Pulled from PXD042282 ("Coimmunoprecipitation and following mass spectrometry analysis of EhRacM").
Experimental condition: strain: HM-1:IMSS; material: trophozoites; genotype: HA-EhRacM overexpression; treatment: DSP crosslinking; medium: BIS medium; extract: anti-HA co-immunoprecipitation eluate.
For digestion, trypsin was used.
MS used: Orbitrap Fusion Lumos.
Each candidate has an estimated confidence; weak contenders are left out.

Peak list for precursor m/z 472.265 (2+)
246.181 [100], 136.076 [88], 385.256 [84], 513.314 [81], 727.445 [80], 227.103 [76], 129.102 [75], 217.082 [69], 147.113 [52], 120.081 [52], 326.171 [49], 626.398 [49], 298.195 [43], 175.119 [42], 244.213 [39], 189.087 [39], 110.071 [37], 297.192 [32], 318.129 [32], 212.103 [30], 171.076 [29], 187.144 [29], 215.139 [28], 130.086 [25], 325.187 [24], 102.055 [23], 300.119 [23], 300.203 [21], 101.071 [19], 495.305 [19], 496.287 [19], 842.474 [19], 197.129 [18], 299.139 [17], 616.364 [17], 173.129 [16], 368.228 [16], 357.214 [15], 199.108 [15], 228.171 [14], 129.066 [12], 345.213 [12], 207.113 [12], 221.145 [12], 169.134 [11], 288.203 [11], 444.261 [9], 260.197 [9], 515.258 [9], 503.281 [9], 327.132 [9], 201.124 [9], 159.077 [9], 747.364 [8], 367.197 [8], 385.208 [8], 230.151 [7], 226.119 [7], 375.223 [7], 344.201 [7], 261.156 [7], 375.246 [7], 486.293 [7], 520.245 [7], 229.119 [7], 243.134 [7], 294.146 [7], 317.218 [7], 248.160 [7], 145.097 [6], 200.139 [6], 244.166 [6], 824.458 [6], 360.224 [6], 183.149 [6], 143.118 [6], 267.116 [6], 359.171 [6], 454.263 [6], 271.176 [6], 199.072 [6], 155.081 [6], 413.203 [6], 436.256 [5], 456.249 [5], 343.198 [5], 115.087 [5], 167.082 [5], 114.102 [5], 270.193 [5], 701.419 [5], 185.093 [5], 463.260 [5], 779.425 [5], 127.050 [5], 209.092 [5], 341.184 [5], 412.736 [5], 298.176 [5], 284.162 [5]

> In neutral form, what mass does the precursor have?
(m/z − 1.00728) × 2 = 942.515 Da.

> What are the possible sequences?
TDTIQPLR (confident, 99%)

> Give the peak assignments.
m/z 385.256: y3
m/z 513.314: y4
m/z 727.445: y6
m/z 217.082: b2
m/z 626.398: y5
m/z 175.119: y1
m/z 189.087: a2
m/z 318.129: b3
m/z 325.187: int(TIQ-H2O)
m/z 300.119: b3-H2O
m/z 101.071: imm Q
m/z 495.305: y4-H2O
m/z 496.287: y4-NH3
m/z 842.474: y7
m/z 368.228: y3-NH3
m/z 288.203: y2
m/z 824.458: y7-H2O
m/z 271.176: y2-NH3
m/z 199.072: b2-H2O
m/z 413.203: b4-H2O
m/z 343.198: int(TIQ)
m/z 270.193: y2-H2O
m/z 463.260: p-H2O++
m/z 412.736: y7-H2O++

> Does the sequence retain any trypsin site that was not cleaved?
No missed cleavages.